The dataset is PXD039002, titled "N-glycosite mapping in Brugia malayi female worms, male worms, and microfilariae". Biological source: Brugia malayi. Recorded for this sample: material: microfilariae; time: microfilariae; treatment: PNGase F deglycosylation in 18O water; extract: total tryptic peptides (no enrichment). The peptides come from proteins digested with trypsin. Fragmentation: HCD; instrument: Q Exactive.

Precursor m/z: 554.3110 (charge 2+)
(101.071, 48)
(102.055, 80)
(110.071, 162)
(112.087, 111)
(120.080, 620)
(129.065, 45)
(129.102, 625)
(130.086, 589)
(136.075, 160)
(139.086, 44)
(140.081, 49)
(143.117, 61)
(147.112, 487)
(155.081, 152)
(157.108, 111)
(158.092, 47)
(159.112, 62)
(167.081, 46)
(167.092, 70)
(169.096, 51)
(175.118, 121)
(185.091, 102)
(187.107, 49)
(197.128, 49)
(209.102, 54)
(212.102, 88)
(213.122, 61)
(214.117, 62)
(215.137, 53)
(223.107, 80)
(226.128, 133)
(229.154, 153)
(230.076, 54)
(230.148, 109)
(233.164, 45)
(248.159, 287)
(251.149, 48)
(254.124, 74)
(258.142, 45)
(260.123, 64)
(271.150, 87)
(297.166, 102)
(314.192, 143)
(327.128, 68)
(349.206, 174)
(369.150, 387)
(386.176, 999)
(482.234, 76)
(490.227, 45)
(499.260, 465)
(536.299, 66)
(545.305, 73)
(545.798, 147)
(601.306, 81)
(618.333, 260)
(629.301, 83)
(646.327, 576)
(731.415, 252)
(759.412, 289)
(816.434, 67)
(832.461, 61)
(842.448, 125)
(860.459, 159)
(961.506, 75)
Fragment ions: 147.112 = y1, 248.159 = y2, 349.206 = y3, 271.150 = b2, 386.176 = b3, 499.260 = b4, 646.327 = b5, 759.412 = b6, 860.459 = b7, 961.506 = b8, 129.102 = y1-H2O, 130.086 = y1-NH3, 230.148 = y2-H2O, 254.124 = b2-NH3, 369.150 = b3-NH3, 482.234 = b4-NH3, 629.301 = b5-NH3, 842.448 = b7-H2O, 618.333 = a5, 731.415 = a6, 832.461 = a7, 545.305 = parent-H2O^2, 545.798 = parent-NH3^2, 197.128 = int(IT-H2O), 215.137 = int(IT), 230.076 = int(ND), 490.227 = int(NDIF), 112.087 = imm(R-NH3), 120.080 = imm(F)
Matches:
#1 RNDIFITTK, probability 99%
Mods: none; Elemental formula: C49H82N14O15; Calculated mass: 1106.6084 Da; Precursor error: -0.9 ppm; Backbone bonds with an ion: 7 of 8; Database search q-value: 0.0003; Residues the ladder does not order: R1-N2